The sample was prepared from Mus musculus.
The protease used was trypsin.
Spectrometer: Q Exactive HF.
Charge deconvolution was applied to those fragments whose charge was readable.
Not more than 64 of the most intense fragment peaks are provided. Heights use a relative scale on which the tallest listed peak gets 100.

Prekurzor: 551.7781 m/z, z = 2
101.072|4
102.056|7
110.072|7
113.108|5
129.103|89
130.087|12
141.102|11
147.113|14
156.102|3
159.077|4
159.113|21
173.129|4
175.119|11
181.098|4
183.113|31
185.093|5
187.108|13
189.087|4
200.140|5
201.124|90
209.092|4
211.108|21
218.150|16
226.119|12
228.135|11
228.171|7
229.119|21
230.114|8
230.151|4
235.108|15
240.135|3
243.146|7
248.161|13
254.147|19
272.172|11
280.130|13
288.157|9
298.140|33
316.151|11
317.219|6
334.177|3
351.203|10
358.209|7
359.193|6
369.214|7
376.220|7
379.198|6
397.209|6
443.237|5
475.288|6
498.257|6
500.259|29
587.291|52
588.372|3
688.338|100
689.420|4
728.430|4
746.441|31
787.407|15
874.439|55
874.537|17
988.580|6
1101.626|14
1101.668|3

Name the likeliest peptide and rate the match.
EVSVTSGGNPR (0.99)

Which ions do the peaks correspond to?
102.056 a1
159.113 internal-VS-CO
175.119 y1
187.108 internal-VS
189.087 internal-TS
201.124 a2
211.108 b2-H2O
229.119 b2
272.172 y2
288.157 a3
298.140 b3-H2O
316.151 b3
397.209 b4-H2O
443.237 y4
498.257 b5-H2O
500.259 y5
587.291 y6
688.338 y7
787.407 y8
874.439 y9

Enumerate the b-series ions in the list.
b2 and b3.

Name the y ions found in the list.
y1, y2, y4, y5, y6, y7, y8 and y9.